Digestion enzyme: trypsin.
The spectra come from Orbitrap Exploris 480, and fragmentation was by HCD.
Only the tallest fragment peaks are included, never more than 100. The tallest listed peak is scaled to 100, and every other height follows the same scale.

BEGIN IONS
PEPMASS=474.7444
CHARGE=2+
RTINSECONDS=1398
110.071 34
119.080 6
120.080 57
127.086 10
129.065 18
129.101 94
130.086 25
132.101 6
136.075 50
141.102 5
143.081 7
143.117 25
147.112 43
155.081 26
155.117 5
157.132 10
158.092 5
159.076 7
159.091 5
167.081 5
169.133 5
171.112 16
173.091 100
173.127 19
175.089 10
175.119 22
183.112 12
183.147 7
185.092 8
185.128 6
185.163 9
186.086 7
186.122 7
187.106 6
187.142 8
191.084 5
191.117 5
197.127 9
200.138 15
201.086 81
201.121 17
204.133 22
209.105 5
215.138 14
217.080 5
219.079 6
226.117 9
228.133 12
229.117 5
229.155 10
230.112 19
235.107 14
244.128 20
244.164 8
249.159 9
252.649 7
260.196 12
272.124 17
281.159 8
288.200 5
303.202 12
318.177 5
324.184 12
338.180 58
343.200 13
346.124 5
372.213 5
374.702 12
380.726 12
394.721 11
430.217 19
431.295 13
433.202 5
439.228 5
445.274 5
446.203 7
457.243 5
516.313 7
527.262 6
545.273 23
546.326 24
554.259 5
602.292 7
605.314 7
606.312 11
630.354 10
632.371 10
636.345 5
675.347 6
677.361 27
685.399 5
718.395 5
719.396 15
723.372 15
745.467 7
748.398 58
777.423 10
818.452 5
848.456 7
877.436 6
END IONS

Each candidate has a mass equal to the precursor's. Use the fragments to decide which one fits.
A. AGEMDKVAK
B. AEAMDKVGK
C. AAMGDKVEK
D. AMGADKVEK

B, that is, AEAMDKVGK.

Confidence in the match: almost certain
Peak identities: y1 = 147.112; y2 = 204.133; y3 = 303.202; y4 = 431.295; y5 = 546.326; y6 = 677.361; y7 = 748.398; y7++ = 374.702; y8 = 877.436; y8++ = 439.228; b2 = 201.086; b3 = 272.124; y1-H2O = 129.101; y1-NH3 = 130.086; y2-H2O = 186.122; y2-NH3 = 187.106; y8-H2O++ = 430.217; a2 = 173.091; a3 = 244.128; int(AMDK) = 446.203